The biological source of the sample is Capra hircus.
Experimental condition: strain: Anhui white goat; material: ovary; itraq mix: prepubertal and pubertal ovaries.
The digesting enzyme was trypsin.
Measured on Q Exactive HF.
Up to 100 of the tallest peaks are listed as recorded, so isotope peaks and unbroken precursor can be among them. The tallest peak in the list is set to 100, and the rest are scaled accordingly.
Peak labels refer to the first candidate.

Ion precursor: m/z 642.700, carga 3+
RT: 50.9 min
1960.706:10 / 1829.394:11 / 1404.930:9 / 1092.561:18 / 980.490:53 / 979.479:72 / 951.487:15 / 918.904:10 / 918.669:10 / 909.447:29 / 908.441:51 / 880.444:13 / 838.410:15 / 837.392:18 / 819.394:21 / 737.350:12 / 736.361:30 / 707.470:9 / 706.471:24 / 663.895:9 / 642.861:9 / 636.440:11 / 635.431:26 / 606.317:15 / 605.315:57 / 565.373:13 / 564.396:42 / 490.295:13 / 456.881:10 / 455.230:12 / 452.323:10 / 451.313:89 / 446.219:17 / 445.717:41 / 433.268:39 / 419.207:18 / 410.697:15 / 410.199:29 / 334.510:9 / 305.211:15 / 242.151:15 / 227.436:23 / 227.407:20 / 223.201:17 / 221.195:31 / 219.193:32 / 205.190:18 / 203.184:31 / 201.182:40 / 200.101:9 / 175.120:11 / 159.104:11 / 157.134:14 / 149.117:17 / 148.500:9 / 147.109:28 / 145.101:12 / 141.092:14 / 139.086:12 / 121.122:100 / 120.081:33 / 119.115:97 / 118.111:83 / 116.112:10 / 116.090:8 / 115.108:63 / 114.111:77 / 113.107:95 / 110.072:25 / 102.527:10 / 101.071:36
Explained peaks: 451.313 is y1, 564.396 is y2, 635.431 is y3, 706.471 is y4, 433.268 is b1, 490.295 is b2, 605.315 is b3, 736.361 is b4, 837.392 is b5, 908.441 is b6, 979.479 is b7, 1092.561 is b8, 819.394 is b5-H2O, 880.444 is a6, 951.487 is a7, 200.101 is internal-QA, 101.071 is immonium Q, 305.211 is cleaved tag, 113.107 is reporter, 114.111 is reporter, 115.108 is reporter, 116.112 is reporter, 118.111 is reporter, 119.115 is reporter, 121.122 is reporter, 606.317 is b3 13C, 636.440 is y3 13C, 707.470 is y4 13C, 909.447 is b6 13C, 980.490 is b7 13C
Proposed peptide: [+304.2054]-QGN[+0.9840]MTAALQAALK[+304.2054] (firm)
PTMs: an iTRAQ 8-plex tag on the N-terminus, deamidation on N3 and an iTRAQ 8-plex tag on K13; Chemical formula: C69[13C]14H144N22[15N]2O25S; Explained intensity: 64%; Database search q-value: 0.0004; Observed mass: 1925.078 Da